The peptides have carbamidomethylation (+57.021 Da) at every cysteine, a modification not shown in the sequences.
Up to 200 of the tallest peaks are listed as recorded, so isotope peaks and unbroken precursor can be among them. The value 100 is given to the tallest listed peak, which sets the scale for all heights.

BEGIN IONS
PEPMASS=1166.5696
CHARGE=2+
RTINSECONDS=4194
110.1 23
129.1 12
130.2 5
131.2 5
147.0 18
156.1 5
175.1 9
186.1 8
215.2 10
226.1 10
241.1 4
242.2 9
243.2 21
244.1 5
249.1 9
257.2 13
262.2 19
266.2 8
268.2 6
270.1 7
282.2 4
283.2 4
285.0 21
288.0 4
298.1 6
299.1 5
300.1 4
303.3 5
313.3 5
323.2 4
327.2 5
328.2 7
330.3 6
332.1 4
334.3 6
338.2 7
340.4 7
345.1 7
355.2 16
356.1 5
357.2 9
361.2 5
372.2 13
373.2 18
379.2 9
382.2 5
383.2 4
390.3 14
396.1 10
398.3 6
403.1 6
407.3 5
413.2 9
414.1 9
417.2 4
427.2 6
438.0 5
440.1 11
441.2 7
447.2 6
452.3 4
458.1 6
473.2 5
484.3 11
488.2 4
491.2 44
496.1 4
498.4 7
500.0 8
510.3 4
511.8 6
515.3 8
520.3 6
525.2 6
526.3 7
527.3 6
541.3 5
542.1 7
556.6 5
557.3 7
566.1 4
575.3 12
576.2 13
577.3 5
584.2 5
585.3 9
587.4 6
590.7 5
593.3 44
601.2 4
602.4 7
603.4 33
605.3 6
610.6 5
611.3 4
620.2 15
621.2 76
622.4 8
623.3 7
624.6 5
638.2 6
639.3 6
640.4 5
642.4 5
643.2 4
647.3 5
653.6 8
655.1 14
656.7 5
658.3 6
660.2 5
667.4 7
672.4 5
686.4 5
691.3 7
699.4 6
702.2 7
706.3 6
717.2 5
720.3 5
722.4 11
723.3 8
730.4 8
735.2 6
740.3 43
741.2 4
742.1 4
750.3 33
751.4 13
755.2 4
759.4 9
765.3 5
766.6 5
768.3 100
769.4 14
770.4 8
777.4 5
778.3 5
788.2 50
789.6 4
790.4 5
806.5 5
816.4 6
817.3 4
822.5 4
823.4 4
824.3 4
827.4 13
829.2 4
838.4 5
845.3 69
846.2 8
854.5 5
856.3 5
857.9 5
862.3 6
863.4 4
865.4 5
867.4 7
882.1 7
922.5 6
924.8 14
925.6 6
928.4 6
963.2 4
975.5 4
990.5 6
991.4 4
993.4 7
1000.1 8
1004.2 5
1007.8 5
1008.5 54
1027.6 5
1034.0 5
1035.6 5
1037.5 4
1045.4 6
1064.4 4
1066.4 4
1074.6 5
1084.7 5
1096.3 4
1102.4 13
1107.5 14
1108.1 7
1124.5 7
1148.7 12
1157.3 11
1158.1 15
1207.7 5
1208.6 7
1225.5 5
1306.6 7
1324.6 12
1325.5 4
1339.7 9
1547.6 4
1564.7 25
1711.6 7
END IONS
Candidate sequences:
  ELLQHFPQMTVYGPAETQDK, probability 0.99
PTMs: none | Theoretical neutral mass: 2331.1205 Da | Bonds covered: 18 of 19 | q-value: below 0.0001 | Neutral mass: 2331.125 Da
Fragment annotation: 110.1 H immonium; 147.0 y_1; 215.2 a_2; 243.2 b_2; 262.2 y_2; 328.2 a_3; 338.2 b_3-H2O; 372.2 y_3-H2O; 373.2 y_3-NH3; 390.3 y_3; 484.3 b_4; 491.2 y_4; 593.3 a_5; 603.4 b_5-H2O; 620.2 y_5; 621.2 b_5; 622.4 b_5 13C; 691.3 y_6; 740.3 a_6; 750.3 b_6-H2O; 751.4 b_6-H2O 13C; 768.3 b_6; 769.4 b_6 13C; 788.2 y_7; 827.4 y_8-H2O; 845.3 y_8; 846.2 y_8 13C; 865.4 b_7; 924.8 y_16^2; 975.5 b_8-H2O; 993.4 b_8; 1008.5 y_9; 1102.4 y_19^2; 1107.5 y_10 or b_9-NH3; 1124.5 b_9; 1157.3 parent-H2O^2; 1225.5 b_10; 1306.6 b_11-H2O; 1324.6 b_11; 1325.5 b_11 13C; 1564.7 y_14

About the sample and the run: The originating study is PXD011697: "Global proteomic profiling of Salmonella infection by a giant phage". This one is from Salmonella phage SPN3US. Sample conditions: material: cells; medium: M9CA medium with glucose. Digestion of the proteins employed trypsin. Instrument for these spectra: Orbitrap Fusion Lumos. Fragments were measured at unit resolution, so match them within 0.5 m/z.